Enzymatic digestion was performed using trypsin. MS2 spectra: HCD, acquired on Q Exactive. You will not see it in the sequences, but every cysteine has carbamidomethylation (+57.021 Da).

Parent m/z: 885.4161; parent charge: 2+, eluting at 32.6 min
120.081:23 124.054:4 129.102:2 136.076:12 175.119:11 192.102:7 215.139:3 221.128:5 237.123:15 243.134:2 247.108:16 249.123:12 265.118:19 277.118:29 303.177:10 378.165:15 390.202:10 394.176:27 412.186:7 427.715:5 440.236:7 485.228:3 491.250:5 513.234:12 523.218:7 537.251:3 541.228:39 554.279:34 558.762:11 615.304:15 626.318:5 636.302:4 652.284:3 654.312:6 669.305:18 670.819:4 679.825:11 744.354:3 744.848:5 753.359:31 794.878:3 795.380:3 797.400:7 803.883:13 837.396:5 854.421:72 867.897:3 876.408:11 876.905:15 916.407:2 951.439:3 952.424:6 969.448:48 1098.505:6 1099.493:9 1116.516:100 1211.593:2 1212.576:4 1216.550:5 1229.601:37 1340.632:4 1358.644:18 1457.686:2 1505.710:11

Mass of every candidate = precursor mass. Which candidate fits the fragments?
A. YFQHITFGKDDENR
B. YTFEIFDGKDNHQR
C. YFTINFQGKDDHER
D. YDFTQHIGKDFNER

B (YTFEIFDGKDNHQR).

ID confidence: firm
Fragment assignments: immonium F = 120.081; immonium Y = 136.076; y1 = 175.119; int. EI-CO = 215.139; int. TF-CO = 221.128; a2 = 237.123; int. EI = 243.134; b2-H2O = 247.108; int. TF = 249.123; b2 = 265.118; int. FE = 277.118; y2 = 303.177; int. TFE = 378.165; int. FEI = 390.202; b3-H2O = 394.176; b3 = 412.186; y7(2+) = 427.715; y3 = 440.236; y8(2+) = 485.228; int. TFEI = 491.250; a4 = 513.234; b4-H2O = 523.218; y4-NH3 = 537.251; b4 = 541.228; y4 = 554.279; y9(2+) = 558.762; y10(2+) = 615.304; a5 = 626.318; b5-H2O = 636.302; y5-NH3 = 652.284; b5 = 654.312; y5 = 669.305; y11-H2O(2+) = 670.819; y11(2+) = 679.825; y12-H2O(2+) = 744.354; y12-NH3(2+) = 744.848; y12(2+) = 753.359; y13-H2O(2+) = 794.878; y13-H2O(2+)+i = 795.380; y6 = 797.400; y13(2+) = 803.883; y7-NH3 = 837.396; y7 = 854.421; precursor-H2O(2+) = 876.408; precursor-NH3(2+) = 876.905; b7 = 916.407; y8-H2O = 951.439; y8-NH3 = 952.424; y8 = 969.448; y9-H2O = 1098.505; y9-NH3 = 1099.493; y9 = 1116.516; y10-H2O = 1211.593; y10-NH3 = 1212.576; b10 = 1216.550; y10 = 1229.601; y11-H2O = 1340.632; y11 = 1358.644; y12 = 1505.710